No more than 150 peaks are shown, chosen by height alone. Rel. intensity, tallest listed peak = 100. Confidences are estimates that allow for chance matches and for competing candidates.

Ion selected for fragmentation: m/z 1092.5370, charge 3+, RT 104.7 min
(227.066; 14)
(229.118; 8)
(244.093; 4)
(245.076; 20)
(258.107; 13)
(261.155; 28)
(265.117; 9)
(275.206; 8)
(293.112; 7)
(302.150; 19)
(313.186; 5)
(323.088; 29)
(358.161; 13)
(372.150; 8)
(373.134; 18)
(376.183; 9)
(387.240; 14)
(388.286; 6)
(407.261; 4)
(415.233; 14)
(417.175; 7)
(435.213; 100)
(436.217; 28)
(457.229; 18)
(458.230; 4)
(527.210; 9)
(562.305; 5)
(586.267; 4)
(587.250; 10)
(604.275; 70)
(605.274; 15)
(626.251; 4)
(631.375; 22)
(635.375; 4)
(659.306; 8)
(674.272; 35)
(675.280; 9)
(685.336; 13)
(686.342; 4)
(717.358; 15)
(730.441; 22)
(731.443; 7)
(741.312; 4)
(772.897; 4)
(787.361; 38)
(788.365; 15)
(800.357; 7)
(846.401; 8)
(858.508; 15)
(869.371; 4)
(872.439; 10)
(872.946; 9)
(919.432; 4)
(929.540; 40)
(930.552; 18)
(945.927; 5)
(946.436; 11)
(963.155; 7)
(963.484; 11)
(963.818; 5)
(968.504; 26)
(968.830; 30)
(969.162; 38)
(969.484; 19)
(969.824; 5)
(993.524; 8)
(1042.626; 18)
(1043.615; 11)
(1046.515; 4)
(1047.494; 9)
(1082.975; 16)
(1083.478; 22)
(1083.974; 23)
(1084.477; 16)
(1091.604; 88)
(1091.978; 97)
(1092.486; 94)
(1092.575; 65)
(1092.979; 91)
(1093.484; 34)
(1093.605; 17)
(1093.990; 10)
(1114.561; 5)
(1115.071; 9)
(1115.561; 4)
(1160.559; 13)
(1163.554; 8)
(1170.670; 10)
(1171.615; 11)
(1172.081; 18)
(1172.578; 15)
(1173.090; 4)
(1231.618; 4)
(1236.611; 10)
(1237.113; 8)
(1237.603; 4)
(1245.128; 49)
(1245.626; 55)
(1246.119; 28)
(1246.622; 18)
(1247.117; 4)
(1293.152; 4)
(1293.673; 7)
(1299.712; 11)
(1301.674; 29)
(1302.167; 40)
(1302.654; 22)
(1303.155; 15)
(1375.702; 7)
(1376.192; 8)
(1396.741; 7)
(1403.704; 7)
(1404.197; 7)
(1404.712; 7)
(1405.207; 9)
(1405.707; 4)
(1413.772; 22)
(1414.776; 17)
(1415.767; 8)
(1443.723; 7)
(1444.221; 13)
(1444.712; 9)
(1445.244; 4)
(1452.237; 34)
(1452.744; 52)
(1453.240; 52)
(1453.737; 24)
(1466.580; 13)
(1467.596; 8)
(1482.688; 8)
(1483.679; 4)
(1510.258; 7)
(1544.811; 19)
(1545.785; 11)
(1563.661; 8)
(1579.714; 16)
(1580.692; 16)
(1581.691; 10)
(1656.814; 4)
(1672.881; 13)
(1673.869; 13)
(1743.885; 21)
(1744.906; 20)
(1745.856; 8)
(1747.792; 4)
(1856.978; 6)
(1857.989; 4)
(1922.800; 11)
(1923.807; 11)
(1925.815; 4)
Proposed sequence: GAEDPGFIFNNEQLAQMNEQLAQVNELKK
ID confidence: 99%
Elemental formula: C142H223N39O48S
Precursor error: -1.1 ppm
Backbone bonds with an ion: 22 of 28
Protein's organism: Homo sapiens
Observed mass: 3274.589 Da
Order not shown by the fragments: G1-E3, N11-Q13, N25-E26
Interpreted peaks:
  275.206 y_2 +KK
  388.286 y_3 +L
  631.375 y_5 +NE
  730.441 y_6 +V
  858.508 y_7 +Q
  929.540 y_8 +A
  1042.626 y_9 +L
  1170.670 y_10 +Q
  1299.712 y_11 +E
  1413.772 y_12 +N
  1544.811 y_13 +M
  772.897 y_13++
  1672.881 y_14 +Q
  1743.885 y_15 +A
  872.439 y_15++
  1856.978 y_16 +L
  1114.561 y_19++ +NEQ
  1171.615 y_20++ +N
  1245.128 y_21++ +F
  1301.674 y_22++ +I
  1403.704 y_24++ +GF
  1452.237 y_25++ +P
  258.107 b_3 +GAE
  373.134 b_4 +D
  527.210 b_6 +PG
  674.272 b_7 +F
  787.361 b_8 +I
  1396.741 y_12-NH3
  1236.611 y_21-NH3++
  1293.152 y_22-NH3++
  1443.723 y_25-NH3++
  302.150 int PGF
  313.186 int QLA
  372.150 int NEQ
  415.233 int PGFI
  417.175 int DPGF
  675.280 b_7 iso1
  731.443 y_6 iso1
  788.365 b_8 iso1
  872.946 y_15++ iso1
  1115.071 y_19++ iso1
  1237.113 y_21-NH3++ iso1
  1245.626 y_21++ iso1
  1246.119 y_21++ iso2
  1246.622 y_21++ iso3
  1302.167 y_22++ iso1
  1404.197 y_24++ iso1
  1414.776 y_12 iso1
  1444.221 y_25-NH3++ iso1
  1444.712 y_25-NH3++ iso2
  1452.744 y_25++ iso1
  1453.240 y_25++ iso2
  1453.737 y_25++ iso3
  1857.989 y_16 iso1

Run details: The sample was prepared from Homo sapiens. Experimental condition: method: label-free. Digested with trypsin. Fragmentation = HCD.